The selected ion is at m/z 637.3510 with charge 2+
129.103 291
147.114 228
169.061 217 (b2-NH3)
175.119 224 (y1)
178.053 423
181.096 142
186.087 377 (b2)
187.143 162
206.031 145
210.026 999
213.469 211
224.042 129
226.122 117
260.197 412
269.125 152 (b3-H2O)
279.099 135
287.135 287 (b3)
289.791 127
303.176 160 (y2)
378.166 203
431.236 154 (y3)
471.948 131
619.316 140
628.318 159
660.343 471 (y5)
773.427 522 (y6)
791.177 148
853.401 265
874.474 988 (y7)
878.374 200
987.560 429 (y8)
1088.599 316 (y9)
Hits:
1. GQTLTLTQQQR, 90%
Modifications: none | Monoisotopic mass: 1272.6786 Da | Precursor mass error: +6.9 ppm | Explained intensity: 47% | Bonds covered: 8 of 10 | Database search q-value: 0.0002 | Order taken from the database: G1-Q2, T7-Q8

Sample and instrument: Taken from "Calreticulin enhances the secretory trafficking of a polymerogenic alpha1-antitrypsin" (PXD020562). Material from Homo sapiens was analysed. Recorded for this sample: strain: Huh7.5; material: hepatoma cells; treatment: transfected with eYFP-ATZ; extract: GFP-Trap pull-down of eYFP-ATZ. The proteins underwent trypsin digestion. Peptides were fragmented with HCD.